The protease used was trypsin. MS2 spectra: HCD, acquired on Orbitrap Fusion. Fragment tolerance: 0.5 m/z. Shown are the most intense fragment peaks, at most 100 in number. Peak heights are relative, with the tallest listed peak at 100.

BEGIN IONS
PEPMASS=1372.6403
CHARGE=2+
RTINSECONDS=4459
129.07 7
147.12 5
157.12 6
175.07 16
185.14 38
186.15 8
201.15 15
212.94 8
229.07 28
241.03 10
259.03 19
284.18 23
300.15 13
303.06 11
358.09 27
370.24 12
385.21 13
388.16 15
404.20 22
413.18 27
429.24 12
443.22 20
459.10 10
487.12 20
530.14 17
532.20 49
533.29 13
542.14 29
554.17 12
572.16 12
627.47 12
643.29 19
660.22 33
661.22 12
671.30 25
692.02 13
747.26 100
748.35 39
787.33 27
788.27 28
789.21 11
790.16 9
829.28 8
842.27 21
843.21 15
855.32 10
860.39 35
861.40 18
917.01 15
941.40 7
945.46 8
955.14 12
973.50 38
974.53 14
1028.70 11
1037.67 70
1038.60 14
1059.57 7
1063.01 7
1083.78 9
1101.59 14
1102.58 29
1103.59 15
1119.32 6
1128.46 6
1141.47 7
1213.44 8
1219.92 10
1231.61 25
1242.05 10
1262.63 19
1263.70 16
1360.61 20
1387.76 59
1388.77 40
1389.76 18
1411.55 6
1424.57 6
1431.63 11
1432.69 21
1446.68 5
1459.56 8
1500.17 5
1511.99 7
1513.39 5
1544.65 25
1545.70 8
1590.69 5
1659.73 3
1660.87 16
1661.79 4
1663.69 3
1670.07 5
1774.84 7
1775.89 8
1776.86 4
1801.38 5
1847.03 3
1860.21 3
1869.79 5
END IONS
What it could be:
* ALVEEEPSDN(+0.98)DLAEEELLSQGATQR	0.75
* none of these	0.25
Measured neutral mass: 2743.266 Da
Fragment ions:
m/z 175.07: y1
m/z 303.06: y2
m/z 404.20: y3
m/z 532.20: y5
m/z 660.22: y6
m/z 747.26: y7
m/z 860.39: y8
m/z 973.50: y9
m/z 1102.58: y10
m/z 1231.61: y11
m/z 1360.61: y12
m/z 1431.63: y13
m/z 1544.65: y14
m/z 1659.73: y15
m/z 1774.84: y16
m/z 945.46: y17(2+)
m/z 1037.67: y19(2+)
m/z 185.14: b2
m/z 284.18: b3
m/z 413.18: b4
m/z 542.14: b5
m/z 671.30: b6
m/z 855.32: b8
m/z 385.21: a4
m/z 643.29: a6 or y6-17
m/z 533.29: y5+i
m/z 661.22: y6+i
m/z 748.35: y7+i
m/z 861.40: y8+i
m/z 974.53: y9+i
m/z 1103.59: y10+i
m/z 1545.70: y14+i
m/z 1775.89: y16+i